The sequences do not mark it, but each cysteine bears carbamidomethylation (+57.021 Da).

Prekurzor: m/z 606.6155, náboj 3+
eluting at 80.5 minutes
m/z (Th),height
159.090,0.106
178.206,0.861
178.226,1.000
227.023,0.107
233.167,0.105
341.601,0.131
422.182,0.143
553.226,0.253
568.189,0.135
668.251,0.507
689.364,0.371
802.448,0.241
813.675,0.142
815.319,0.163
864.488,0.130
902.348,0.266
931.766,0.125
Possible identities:
  K[+114.0429]IADFLNSFDMSCR 99%
Modifications: a diglycine remnant of ubiquitin on K1
Error: +0.6 ppm
Bond coverage: 7 of 13
Protein match: Protein BRICK1 (BRK1, Q8WUW1)
Position in protein: 31-44
Measured neutral mass: 1816.825 Da
Peak assignments:
* 422.18 = y3
* 553.23 = y4
* 668.25 = y5
* 815.32 = y6
* 902.35 = y7
* 689.36 = b5
* 802.45 = b6

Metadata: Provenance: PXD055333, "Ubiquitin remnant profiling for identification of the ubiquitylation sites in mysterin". The sample was sourced from Homo sapiens. Experimental condition: strain: HEK293T; material: cells; genotype: mysterin ATPase mutant (K2426A/K2775A) overexpression; extract: K-ε-GG ubiquitin remnant peptide enrichment. The protease used was trypsin. Spectra were recorded on Orbitrap Fusion Lumos using HCD fragmentation.